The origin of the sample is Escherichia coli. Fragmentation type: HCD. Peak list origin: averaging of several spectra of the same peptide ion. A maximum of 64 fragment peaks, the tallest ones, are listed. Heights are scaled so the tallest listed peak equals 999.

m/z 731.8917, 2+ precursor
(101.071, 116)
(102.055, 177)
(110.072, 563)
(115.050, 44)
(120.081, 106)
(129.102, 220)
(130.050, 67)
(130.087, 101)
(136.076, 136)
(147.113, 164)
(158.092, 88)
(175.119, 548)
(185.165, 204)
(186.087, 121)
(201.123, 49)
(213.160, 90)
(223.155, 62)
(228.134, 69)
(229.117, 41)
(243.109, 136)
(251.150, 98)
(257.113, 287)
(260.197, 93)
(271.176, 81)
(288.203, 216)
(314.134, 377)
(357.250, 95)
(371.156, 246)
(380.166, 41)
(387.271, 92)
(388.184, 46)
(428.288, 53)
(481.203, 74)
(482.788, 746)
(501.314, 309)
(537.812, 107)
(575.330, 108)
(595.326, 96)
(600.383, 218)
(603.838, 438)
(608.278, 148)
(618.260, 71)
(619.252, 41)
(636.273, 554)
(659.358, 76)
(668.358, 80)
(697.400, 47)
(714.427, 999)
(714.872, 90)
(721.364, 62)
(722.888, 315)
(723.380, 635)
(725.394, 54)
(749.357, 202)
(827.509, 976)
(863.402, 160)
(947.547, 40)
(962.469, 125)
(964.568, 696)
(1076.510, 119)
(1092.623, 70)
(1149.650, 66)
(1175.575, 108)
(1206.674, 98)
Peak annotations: 175.12 y1 +R, 288.20 y2 +L, 387.27 y3 +V, 501.31 y4 +N, 600.38 y5 +V, 714.43 y6 +N, 827.51 y7 +L, 964.57 y8 +H, 482.79 y8 2+, 1092.62 y9 +Q, 1149.65 y10 +G, 575.33 y10 2+, 1206.67 y11 +G, 603.84 y11 2+, 668.36 y12 2+ +E, 257.11 b2 +[Formyl]-VE, 314.13 b3 +G, 371.16 b4 +G, 636.27 b6 +QH, 749.36 b7 +L, 863.40 b8 +N, 962.47 b9 +V, 1076.51 b10 +N, 1175.58 b11 +V, 158.09 y1-NH3, 271.18 y2-NH3, 697.40 y6-NH3, 947.55 y8-NH3, 595.33 y11-NH3 2+, 659.36 y12-H2O 2+, 481.20 b5-H2O, 618.26 b6-H2O, 619.25 b6-NH3, 229.12 a2, 608.28 a6, 721.36 a7, 722.89 precursor-H2O 2+, 723.38 precursor-NH3 2+, 115.05 internal GG, 185.17 internal VL-CO, 186.09 internal GQ, 213.16 internal VL, 223.16 internal HL-CO, 228.13 internal LN, 243.11 internal GGQ, 251.15 internal HL, 380.17 internal GGQH, 101.07 imm(Q), 102.06 imm(E), 110.07 imm(H)
Candidate peptides:
- [Formyl]-VEGGQHLNVNVLR [0.99]
Theoretical neutral mass: 1461.7688 Da
Protein: Autonomous glycyl radical cofactor (grcA, P68066)
Residues the ladder does not order: none